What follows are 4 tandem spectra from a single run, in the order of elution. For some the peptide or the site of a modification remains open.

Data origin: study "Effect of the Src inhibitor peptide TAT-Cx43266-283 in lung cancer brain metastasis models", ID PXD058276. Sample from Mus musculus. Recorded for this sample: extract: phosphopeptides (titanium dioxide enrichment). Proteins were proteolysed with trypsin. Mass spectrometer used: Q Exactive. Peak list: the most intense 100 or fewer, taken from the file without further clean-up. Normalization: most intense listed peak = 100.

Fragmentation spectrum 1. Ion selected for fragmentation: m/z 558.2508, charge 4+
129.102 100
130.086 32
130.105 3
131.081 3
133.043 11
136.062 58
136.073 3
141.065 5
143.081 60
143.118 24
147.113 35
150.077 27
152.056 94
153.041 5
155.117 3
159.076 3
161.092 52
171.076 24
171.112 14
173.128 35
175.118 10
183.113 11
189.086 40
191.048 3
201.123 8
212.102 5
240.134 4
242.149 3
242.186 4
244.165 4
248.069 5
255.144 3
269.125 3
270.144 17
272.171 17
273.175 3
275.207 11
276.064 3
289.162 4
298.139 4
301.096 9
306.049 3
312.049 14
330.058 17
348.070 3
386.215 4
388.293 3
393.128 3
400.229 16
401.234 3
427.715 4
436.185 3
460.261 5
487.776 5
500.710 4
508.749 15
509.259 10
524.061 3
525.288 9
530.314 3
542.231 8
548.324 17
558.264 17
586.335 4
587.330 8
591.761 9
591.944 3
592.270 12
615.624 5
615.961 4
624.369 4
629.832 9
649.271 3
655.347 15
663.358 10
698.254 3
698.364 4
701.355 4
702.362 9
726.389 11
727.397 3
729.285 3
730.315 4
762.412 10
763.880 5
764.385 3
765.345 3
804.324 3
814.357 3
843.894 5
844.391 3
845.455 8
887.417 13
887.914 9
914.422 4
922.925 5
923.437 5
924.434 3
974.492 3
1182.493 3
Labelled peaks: 129.102 is y1-18, 130.086 is y1-17, 130.105 is y1-18 13C, 133.043 is imm. C(cam), 147.113 is y1, 161.092 is a2, 171.076 is b2-18, 189.086 is b2, 270.144 is b3-18, 275.207 is y2, 388.293 is y3, 530.314 is y4-18, 548.324 is y4, 591.761 is y9-18^2, 629.832 is y10-98^2, 663.358 is y5, 698.364 is y11-98^2, 762.412 is y6, 763.880 is y12-98^2, 764.385 is y12-98^2 13C, 843.894 is y13-98^2, 844.391 is y13-98^2 13C, 845.455 is y7-98, 887.417 is y14-98^2, 887.914 is y14-98^2 13C, 922.925 is y15-98^2, 974.492 is y8-98
ID: STVASC[Carbamidomethyl]MHRQET[Phospho]VDC[Carbamidomethyl]LKK (confidence 99%)

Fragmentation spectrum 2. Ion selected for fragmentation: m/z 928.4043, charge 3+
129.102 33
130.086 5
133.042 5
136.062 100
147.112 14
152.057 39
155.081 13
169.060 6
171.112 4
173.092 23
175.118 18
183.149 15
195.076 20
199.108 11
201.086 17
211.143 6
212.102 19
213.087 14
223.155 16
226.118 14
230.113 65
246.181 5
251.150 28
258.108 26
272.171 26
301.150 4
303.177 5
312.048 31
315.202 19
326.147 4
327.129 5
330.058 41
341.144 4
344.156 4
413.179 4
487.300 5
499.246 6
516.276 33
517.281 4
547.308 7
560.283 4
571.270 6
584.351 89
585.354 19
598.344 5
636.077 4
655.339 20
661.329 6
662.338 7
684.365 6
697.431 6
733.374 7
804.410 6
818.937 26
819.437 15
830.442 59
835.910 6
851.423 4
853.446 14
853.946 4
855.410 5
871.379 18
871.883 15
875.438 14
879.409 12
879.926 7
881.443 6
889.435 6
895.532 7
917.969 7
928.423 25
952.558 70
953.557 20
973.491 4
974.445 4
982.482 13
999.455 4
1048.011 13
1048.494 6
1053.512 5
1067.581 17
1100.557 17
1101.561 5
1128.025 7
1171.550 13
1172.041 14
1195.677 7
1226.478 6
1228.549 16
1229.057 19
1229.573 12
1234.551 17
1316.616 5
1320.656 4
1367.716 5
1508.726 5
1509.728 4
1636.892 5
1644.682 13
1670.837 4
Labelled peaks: 133.042 is imm. C(cam), 175.118 is y1, 212.102 is b2-18, 213.087 is b2-17, 230.113 is b2, 272.171 is y2, 301.150 is internal GDK, 326.147 is b3-18, 327.129 is b3-17, 344.156 is b3, 413.179 is b4-18, 487.300 is y4, 584.351 is y5, 585.354 is y5 13C, 598.344 is y11^2, 684.365 is y13^2, 697.431 is y6, 818.937 is y16^2, 819.437 is y16^2 13C, 853.446 is y17-98^2, 853.946 is y17-98^2 13C, 895.532 is y8, 917.969 is y18-98^2, 952.558 is y9, 953.557 is y9 13C, 982.482 is y19-98^2, 1048.011 is y20-98^2, 1067.581 is y10, 1128.025 is y21-98^2, 1171.550 is y22-98^2, 1195.677 is y11, 1228.549 is y23-98^2, 1229.057 is y23-98^2 13C, 1367.716 is y13
ID: TQNSC[Carbamidomethyl]MEES[Phospho]PTAGDKDGPTLPSKPR (confidence 99%)

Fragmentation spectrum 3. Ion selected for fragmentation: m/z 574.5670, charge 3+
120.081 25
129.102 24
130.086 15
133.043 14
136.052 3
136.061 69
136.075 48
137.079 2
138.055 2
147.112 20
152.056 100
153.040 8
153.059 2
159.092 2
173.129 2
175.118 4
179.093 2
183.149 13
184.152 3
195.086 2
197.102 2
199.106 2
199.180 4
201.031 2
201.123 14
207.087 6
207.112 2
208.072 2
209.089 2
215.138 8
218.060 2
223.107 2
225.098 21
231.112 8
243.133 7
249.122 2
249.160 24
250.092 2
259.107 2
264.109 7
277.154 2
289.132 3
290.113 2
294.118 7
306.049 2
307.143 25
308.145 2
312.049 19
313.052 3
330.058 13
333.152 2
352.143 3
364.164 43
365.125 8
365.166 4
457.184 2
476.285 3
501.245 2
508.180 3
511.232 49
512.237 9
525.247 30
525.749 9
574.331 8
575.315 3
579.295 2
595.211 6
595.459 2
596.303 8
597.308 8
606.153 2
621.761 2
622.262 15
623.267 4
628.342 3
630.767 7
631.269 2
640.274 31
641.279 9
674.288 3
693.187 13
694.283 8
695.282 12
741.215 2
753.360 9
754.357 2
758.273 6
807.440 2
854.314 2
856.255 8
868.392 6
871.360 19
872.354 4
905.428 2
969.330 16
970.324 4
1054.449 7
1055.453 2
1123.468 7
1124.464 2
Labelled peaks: 120.081 is imm. F, 129.102 is y1-18, 130.086 is y1-17, 133.043 is imm. C(cam), 136.075 is imm. Y, 137.079 is imm. Y 13C, 147.112 is y1, 197.102 is internal SH-28, 207.087 is internal SH-18, 215.138 is internal IE-28, 218.060 is internal GC[Carbamidomethyl], 225.098 is internal SH, 243.133 is internal IE, 249.160 is a2, 277.154 is b2, 289.132 is y2-18, 290.113 is y2-17, 307.143 is y2, 308.145 is y2 13C, 364.164 is y3, 365.125 is internal FGC[Carbamidomethyl], 365.166 is y3 13C, 501.245 is b4, 511.232 is y4, 512.237 is y4 13C, 622.262 is y5-18, 623.267 is y5-18 13C, 630.767 is y11-98^2, 631.269 is y11-98^2 13C, 640.274 is y5, 641.279 is y5 13C, 674.288 is y12-98^2, 753.360 is y6, 754.357 is y6 13C, 854.314 is b7, 868.392 is y7, 871.360 is b8-98, 969.330 is b8, 1054.449 is y9, 1055.453 is y9 13C, 1123.468 is y10-98, 1124.464 is y10-98 13C
ID: IYSHS[Phospho]GEDIEFGC[Carbamidomethyl]K (confidence 98%)

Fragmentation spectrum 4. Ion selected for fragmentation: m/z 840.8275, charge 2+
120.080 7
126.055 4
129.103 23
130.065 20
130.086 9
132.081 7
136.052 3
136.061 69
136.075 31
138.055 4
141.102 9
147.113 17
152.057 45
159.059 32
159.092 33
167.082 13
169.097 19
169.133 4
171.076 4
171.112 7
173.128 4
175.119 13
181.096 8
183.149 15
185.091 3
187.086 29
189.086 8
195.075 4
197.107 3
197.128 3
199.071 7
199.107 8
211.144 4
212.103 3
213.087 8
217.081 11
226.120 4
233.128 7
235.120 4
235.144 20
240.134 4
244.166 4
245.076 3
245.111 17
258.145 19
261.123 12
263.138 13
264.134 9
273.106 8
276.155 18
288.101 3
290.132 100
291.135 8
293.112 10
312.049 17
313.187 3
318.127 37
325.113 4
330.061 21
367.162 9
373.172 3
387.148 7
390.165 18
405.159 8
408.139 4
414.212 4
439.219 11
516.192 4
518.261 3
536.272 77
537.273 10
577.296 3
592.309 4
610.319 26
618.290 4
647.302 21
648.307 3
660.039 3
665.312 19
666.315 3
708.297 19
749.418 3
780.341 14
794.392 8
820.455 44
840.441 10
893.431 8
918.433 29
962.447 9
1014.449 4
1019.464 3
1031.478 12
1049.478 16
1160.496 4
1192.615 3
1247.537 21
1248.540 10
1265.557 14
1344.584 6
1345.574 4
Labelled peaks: 129.103 is y1-18, 130.086 is y1-17, 136.075 is imm. Y, 147.113 is y1, 159.092 is imm. W, 258.145 is y2-18, 276.155 is y2, 290.132 is a2, 291.135 is a2 13C, 318.127 is b2, 387.148 is b3-18, 390.165 is internal EPY, 405.159 is b3, 439.219 is y3, 516.192 is b4-18, 518.261 is y4-18, 536.272 is y4, 537.273 is y4 13C, 647.302 is y5-18, 648.307 is y5-18 13C, 665.312 is y5, 666.315 is y5 13C, 780.341 is y6, 893.431 is y7, 962.447 is y8-98, 1049.478 is y9-98, 1265.557 is y11-98
ID: MWSESS[Phospho]LDEPYEK (confidence 50%) / MWSES[Phospho]SLDEPYEK (confidence 50%)